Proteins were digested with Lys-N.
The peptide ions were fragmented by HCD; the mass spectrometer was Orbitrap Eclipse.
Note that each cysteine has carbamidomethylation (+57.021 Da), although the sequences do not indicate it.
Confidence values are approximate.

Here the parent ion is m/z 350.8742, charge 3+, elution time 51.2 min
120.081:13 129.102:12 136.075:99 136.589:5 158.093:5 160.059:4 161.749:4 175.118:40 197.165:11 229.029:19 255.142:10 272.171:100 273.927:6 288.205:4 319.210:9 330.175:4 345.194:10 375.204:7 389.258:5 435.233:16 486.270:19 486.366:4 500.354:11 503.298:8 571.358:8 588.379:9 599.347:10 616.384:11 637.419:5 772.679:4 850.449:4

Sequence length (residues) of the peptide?
It has 8 residues.

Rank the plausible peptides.
KIFNLYPR (high, 99%)

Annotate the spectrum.
272.171: y2, 136.075: immonium Y, 175.118: y1, 486.270: b4-NH3, 435.233: y3, 120.081: immonium F, 616.384: b5, 345.194: prec-NH3^3, 255.142: y2-NH3, 599.347: b5-NH3, 503.298: b4, 375.204: int. IFN, 136.589: y2^2, 158.093: y1-NH3, 389.258: b3

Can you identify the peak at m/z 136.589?
The ion at m/z 136.589 is y2^2, corresponding to the last 2 residues (PR), charge 2+.

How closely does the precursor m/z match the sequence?
-1.4 ppm, based on a calculated m/z of 350.8747.